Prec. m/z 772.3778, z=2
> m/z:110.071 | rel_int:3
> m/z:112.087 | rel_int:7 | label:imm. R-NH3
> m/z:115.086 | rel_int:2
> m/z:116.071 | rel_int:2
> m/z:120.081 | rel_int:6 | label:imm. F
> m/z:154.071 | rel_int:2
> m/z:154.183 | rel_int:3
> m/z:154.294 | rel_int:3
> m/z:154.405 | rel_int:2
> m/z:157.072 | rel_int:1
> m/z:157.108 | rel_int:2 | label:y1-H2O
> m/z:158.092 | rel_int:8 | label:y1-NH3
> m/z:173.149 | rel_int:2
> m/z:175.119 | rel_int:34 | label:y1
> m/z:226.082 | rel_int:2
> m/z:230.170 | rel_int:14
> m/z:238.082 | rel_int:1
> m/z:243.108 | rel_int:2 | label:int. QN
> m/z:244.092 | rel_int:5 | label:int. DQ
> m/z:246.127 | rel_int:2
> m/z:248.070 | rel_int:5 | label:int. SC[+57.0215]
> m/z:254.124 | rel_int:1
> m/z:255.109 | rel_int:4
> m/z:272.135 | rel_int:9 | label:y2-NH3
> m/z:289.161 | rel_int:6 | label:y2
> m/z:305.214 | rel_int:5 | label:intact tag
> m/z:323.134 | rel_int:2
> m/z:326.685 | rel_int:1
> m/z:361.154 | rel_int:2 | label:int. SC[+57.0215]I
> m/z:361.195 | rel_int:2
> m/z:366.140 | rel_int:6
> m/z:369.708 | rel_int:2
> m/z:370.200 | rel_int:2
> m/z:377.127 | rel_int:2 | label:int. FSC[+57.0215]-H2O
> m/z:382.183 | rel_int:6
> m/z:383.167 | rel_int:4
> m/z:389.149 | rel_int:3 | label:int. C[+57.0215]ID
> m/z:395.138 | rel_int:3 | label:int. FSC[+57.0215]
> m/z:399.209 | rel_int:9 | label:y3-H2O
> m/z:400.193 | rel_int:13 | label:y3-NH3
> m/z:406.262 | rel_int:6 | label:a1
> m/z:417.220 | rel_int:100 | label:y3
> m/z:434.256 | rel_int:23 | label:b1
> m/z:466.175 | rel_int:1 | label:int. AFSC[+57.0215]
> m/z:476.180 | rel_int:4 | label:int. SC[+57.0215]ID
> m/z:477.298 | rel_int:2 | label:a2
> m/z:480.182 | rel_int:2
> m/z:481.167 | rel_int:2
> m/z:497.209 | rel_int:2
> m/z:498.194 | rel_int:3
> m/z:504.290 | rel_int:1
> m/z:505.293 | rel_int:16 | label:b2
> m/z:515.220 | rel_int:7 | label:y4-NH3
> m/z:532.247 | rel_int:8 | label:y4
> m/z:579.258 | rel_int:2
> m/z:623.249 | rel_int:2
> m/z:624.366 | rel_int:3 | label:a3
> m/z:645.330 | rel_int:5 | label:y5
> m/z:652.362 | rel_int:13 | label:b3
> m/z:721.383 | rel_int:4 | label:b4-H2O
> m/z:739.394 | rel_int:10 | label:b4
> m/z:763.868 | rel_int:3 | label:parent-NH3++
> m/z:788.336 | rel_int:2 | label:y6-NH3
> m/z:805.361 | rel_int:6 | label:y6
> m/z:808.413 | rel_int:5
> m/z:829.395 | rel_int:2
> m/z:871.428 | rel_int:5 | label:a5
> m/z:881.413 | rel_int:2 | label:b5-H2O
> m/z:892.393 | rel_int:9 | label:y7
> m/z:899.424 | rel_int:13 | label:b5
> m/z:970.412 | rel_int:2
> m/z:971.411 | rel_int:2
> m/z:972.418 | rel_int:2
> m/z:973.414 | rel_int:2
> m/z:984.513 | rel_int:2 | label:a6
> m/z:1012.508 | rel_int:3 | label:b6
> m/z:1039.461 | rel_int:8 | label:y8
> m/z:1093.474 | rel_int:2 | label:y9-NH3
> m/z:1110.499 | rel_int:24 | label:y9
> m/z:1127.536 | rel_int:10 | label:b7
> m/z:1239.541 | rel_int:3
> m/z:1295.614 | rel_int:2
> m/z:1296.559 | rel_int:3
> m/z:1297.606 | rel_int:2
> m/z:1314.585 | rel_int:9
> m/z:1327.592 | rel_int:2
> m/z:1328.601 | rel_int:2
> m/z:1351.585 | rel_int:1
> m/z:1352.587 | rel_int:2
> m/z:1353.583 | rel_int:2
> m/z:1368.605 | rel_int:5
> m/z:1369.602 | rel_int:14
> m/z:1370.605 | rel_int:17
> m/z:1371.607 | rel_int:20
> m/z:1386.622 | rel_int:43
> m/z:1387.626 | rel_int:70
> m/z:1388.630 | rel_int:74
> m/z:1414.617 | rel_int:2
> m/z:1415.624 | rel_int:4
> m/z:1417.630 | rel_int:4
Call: [+304.2071]-EAFSC[+57.0215]IDQNR (prob. 0.99)
Calculated mass: 1542.7421 Da; Intensity explained: 52%; Protein's organism: Homo sapiens; Measured neutral mass: 1542.741 Da; Stretches of unproven order: none

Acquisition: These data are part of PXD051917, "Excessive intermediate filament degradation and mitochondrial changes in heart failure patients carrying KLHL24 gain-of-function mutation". The biological source of the sample is Homo sapiens. Proteolytic enzyme: trypsin. Instrument and fragmentation method: Orbitrap Exploris 480, HCD.